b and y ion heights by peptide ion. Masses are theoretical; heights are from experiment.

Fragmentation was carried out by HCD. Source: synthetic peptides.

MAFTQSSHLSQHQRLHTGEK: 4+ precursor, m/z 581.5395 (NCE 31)
| 147.113 | 109 | y1;
| 203.085 | 326 | b2;
| 276.155 | 15 | y2;
| 333.177 | 44 | y3;
| 350.153 | 58 | b3;
| 434.225 | 73 | y4;
| 524.278 | 49 | y13+++;
| 553.289 | 102 | y14+++;
| 553.297 | 102 | y9++;
| 571.283 | 43 | y5;
| 582.299 | 736 | y15+++;
| 624.986 | 148 | y16+++;
| 658.668 | 747 | y17+++;
| 660.842 | 150 | y11++;
| 707.691 | 1000 | y18+++;
| 717.384 | 173 | y12++;
| 726.348 | 102 | b19+++;
| 731.370 | 605 | y19+++;
| 785.914 | 172 | y13++;
| 829.430 | 164 | y14++;
| 872.945 | 473 | y15++;
| 936.975 | 179 | y16++;
| 987.499 | 206 | y17++

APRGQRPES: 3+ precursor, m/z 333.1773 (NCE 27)
| 106.050 | 62 | y1;
| 332.145 | 21 | y3;
| 333.693 | 36 | b6++;
| 415.217 | 63 | y7++;
| 446.741 | 76 | b8++;
| 463.744 | 1000 | y8++;
| 488.246 | 15 | y4;
| 673.326 | 33 | y6

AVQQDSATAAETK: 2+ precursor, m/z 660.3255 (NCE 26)
| 147.113 | 239 | y1;
| 171.113 | 320 | b2;
| 248.160 | 305 | y2;
| 299.171 | 450 | b3;
| 377.203 | 151 | y3;
| 519.277 | 229 | y5;
| 575.273 | 1000 | y11++;
| 620.325 | 469 | y6;
| 691.362 | 182 | y7;
| 778.394 | 570 | y8;
| 893.421 | 807 | y9;
| 1021.480 | 820 | y10;
| 1149.538 | 280 | y11

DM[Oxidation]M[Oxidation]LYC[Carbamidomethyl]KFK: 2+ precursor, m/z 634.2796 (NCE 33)
| 147.113 | 539 | y1;
| 263.070 | 856 | b2;
| 294.181 | 578 | y2;
| 373.189 | 26 | y5++;
| 410.105 | 577 | b3;
| 422.276 | 288 | y3;
| 429.731 | 23 | y6++;
| 503.248 | 279 | y7++;
| 523.189 | 208 | b4;
| 576.766 | 237 | y8++;
| 582.307 | 624 | y4;
| 686.252 | 107 | b5;
| 745.370 | 1000 | y5;
| 846.283 | 34 | b6;
| 858.454 | 662 | y6;
| 1005.490 | 467 | y7;
| 1121.446 | 39 | b8

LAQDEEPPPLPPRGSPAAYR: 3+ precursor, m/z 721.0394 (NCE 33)
| 175.119 | 47 | y1;
| 185.128 | 42 | b2;
| 313.187 | 29 | b3;
| 428.214 | 28 | b4;
| 536.288 | 114 | y10++;
| 641.357 | 60 | y12++;
| 686.299 | 8 | b6;
| 689.883 | 134 | y13++;
| 721.363 | 376 | y7;
| 738.410 | 1000 | y14++;
| 802.931 | 112 | y15++;
| 867.452 | 106 | y16++;
| 924.966 | 166 | y17++;
| 988.995 | 38 | y18++;
| 1024.513 | 25 | y19++

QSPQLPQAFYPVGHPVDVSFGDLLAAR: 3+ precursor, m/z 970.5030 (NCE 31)
| 175.119 | 64 | y1;
| 216.098 | 105 | b2;
| 246.156 | 24 | y2;
| 313.151 | 190 | b3;
| 317.193 | 34 | y3;
| 430.277 | 21 | y4;
| 441.209 | 147 | b4;
| 543.361 | 214 | y5;
| 554.293 | 183 | b5;
| 651.346 | 12 | b6;
| 658.388 | 11 | y6;
| 680.367 | 91 | y13++;
| 715.410 | 47 | y7;
| 748.896 | 27 | y14++;
| 777.407 | 54 | y15++;
| 826.941 | 11 | y16++;
| 850.442 | 16 | b8;
| 862.478 | 50 | y8;
| 875.468 | 293 | y17++;
| 949.510 | 123 | y9;
| 956.999 | 146 | y18++;
| 1030.534 | 93 | y19++;
| 1048.579 | 131 | y10;
| 1066.052 | 103 | y20++;
| 1130.081 | 32 | y21++;
| 1163.605 | 101 | y11;
| 1178.608 | 1000 | y22++;
| 1235.150 | 110 | y23++;
| 1262.674 | 30 | y12;
| 1299.179 | 15 | y24++;
| 1347.706 | 63 | y25++;
| 1359.727 | 507 | y13;
| 1496.786 | 43 | y14;
| 1553.807 | 76 | y15;
| 1652.875 | 15 | y16;
| 1749.928 | 136 | y17;
| 1912.992 | 14 | y18

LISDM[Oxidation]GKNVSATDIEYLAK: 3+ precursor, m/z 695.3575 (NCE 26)
| 147.113 | 32 | y1;
| 218.150 | 47 | y2;
| 227.175 | 270 | b2;
| 314.207 | 29 | b3;
| 331.234 | 30 | y3;
| 368.716 | 7 | y6++;
| 426.229 | 3 | y7++;
| 429.234 | 14 | b4;
| 438.218 | 29 | b8++;
| 476.753 | 50 | y8++;
| 487.752 | 59 | b9++;
| 494.297 | 67 | y4;
| 512.271 | 15 | y9++;
| 531.268 | 62 | b10++;
| 555.787 | 8 | y10++;
| 566.787 | 32 | b11++;
| 576.270 | 15 | b5;
| 605.322 | 6 | y11++;
| 617.311 | 20 | b12++;
| 623.340 | 94 | y5;
| 633.291 | 11 | b6;
| 674.824 | 49 | b13++;
| 726.391 | 5 | y13++;
| 731.366 | 9 | b14++;
| 736.424 | 123 | y6;
| 754.901 | 39 | y14++;
| 761.386 | 40 | b7;
| 795.888 | 11 | b15++;
| 828.419 | 73 | y15++;
| 851.451 | 186 | y7;
| 875.429 | 73 | b8;
| 877.419 | 27 | b16++;
| 885.933 | 51 | y16++;
| 929.449 | 1000 | y17++;
| 933.961 | 3 | b17++;
| 952.499 | 241 | y8;
| 974.498 | 50 | b9;
| 985.991 | 61 | y18++;
| 1023.536 | 164 | y9;
| 1061.530 | 21 | b10;
| 1110.568 | 215 | y10;
| 1132.567 | 21 | b11;
| 1209.636 | 14 | y11;
| 1233.614 | 3 | b12;
| 1323.679 | 22 | y12;
| 1348.641 | 5 | b13

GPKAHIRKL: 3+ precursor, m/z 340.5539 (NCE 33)
| 155.081 | 495 | b2;
| 333.724 | 1000 | y5++;
| 369.243 | 380 | y6++;
| 416.298 | 582 | y3;
| 433.290 | 925 | y7++;
| 529.382 | 929 | y4;
| 666.441 | 771 | y5;
| 737.478 | 587 | y6

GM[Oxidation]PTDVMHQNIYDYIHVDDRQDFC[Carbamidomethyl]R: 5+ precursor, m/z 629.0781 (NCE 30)
| 175.119 | 218 | y1;
| 205.064 | 674 | b2;
| 441.206 | 224 | y6++;
| 449.867 | 307 | y10+++;
| 482.218 | 171 | y3;
| 498.719 | 716 | y7++;
| 541.916 | 117 | y12+++;
| 556.233 | 150 | y8++;
| 605.767 | 304 | y9++;
| 674.297 | 1000 | y10++;
| 730.839 | 387 | y11++;
| 798.694 | 284 | y18+++;
| 812.370 | 402 | y12++;
| 842.374 | 115 | y19+++;
| 869.884 | 370 | y13++;
| 875.397 | 145 | y20+++;
| 913.739 | 132 | y21+++;
| 947.422 | 323 | y22+++;
| 951.415 | 824 | y14++;
| 1007.957 | 141 | y15++;
| 1064.979 | 141 | y16++;
| 1129.008 | 107 | y17++

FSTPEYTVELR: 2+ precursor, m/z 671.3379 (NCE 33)
| 175.119 | 102 | y1;
| 235.108 | 103 | b2;
| 288.203 | 281 | y2;
| 309.184 | 3 | y5++;
| 336.155 | 8 | b3;
| 390.716 | 5 | y6++;
| 417.246 | 103 | y3;
| 433.208 | 2 | b4;
| 503.764 | 665 | y8++;
| 516.314 | 137 | y4;
| 554.288 | 109 | y9++;
| 617.362 | 352 | y5;
| 780.425 | 702 | y6;
| 909.468 | 311 | y7;
| 1006.520 | 1000 | y8;
| 1107.568 | 89 | y9;
| 1194.600 | 58 | y10